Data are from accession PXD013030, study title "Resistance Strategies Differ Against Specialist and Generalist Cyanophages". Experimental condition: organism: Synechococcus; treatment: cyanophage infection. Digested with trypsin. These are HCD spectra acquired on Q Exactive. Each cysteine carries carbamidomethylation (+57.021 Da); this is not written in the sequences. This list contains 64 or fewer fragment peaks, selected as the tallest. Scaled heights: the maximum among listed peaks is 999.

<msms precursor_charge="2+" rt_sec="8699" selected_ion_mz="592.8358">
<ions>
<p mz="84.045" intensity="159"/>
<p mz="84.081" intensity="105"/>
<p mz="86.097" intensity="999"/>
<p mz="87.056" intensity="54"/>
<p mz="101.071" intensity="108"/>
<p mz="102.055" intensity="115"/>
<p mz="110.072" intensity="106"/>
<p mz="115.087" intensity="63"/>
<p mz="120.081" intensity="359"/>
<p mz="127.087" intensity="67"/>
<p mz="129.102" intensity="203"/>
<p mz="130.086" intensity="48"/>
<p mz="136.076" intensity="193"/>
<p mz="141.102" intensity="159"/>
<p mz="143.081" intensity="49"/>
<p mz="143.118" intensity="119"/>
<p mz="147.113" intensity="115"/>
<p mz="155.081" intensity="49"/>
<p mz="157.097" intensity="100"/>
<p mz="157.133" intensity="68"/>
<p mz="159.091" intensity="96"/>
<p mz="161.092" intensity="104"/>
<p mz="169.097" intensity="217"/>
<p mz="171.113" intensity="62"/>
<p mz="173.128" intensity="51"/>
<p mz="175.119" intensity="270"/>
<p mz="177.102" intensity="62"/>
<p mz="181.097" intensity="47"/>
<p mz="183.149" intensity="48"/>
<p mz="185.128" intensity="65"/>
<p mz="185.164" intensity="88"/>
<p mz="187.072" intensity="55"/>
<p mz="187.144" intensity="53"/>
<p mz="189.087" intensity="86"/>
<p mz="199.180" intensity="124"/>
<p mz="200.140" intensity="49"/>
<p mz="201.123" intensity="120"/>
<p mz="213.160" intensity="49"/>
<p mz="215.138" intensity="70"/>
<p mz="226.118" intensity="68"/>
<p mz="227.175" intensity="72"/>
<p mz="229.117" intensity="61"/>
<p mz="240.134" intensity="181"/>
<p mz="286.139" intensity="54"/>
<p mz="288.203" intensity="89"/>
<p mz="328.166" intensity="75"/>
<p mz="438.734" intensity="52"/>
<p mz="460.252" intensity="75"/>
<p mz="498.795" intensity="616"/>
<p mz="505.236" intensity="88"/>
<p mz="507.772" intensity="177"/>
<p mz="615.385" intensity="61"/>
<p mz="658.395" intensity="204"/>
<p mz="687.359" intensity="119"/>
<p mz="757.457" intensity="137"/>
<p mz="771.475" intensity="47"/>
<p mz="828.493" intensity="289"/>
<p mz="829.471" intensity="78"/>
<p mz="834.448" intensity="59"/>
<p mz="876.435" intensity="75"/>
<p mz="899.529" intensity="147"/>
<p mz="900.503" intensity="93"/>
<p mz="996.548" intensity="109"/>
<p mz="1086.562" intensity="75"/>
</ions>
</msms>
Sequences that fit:
#1 TSPAAVEQLLR	confident, 99%
PTMs: none | Molecular formula: C51H89N15O17 | Mass error: +0.8 ppm | Intensity explained: 42% | Bond coverage: 6 of 10 | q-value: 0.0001 | Neutral mass: 1183.657 Da
Fragment annotation:
| m/z | ion |
|---|---|
| 84.045 | E-H2O immonium |
| 86.097 | L/I immonium |
| 101.071 | Q immonium |
| 102.055 | E immonium |
| 161.092 | a(2) |
| 175.119 | y(1) |
| 189.087 | b(2) |
| 240.134 | int PAA |
| 286.139 | b(3) |
| 288.203 | y(2) |
| 498.795 | y(9)(2+) |
| 757.457 | y(6) |
| 828.493 | y(7) |
| 899.529 | y(8) |